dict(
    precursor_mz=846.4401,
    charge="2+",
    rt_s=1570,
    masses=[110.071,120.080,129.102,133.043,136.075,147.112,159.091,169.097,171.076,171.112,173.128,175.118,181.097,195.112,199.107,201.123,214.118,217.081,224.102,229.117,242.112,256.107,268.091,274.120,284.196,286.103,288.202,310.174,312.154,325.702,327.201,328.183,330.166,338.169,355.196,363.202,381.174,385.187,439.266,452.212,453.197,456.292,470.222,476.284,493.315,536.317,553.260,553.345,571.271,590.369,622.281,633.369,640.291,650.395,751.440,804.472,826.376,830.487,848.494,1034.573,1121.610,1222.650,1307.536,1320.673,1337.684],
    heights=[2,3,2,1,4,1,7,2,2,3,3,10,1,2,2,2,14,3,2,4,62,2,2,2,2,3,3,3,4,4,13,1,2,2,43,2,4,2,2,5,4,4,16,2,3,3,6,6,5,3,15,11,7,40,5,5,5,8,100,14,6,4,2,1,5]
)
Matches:
1) [+27.9949]-NVLDTSWPTPPPALR (90%)
Molecular formula: C77H118N20O23 | Explained intensity: 87% | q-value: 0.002 | From protein: Unconventional myosin-Ic (Myo1c, Q9WTI7) | Residues: 827-841 | Organism: Mus musculus | Neutral mass: 1690.866 Da
Ions assigned:
y8	848.494
b2	242.112
b3	355.196
y6	650.395
b4	470.222
a2	214.118
y9	1034.573
a3	327.201
y6-NH3	633.369
y1	175.118
y8-H2O	830.487
b6-H2O	640.291
imm W	159.091
y10	1121.610
y5	553.345
b5-H2O	553.260
y12	1337.684
y7	751.440
b4-H2O	452.212
b5	571.271
b7-H2O	826.376
y11	1222.650
internal LD	229.117
internal LDT-H2O	312.154
b4-NH3	453.197
y4	456.292
internal DT	217.081
y5-NH3	536.317
internal PT-CO	171.112
y2	288.202
b3-NH3	338.169
y4-NH3	439.266
internal LD-CO	201.123
internal WPT	385.187
internal LDT	330.166
internal SW	274.120
internal SW-H2O	256.107
internal PA	169.097
internal PPPAL	476.284
internal PT	199.107
b2-H2O	224.102
internal PP	195.112
internal PPPA	363.202
internal PT-H2O	181.097
internal VLD	328.183

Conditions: The analysed material came from Mus musculus. enzyme=trypsin. Measured on Q Exactive HF (HCD).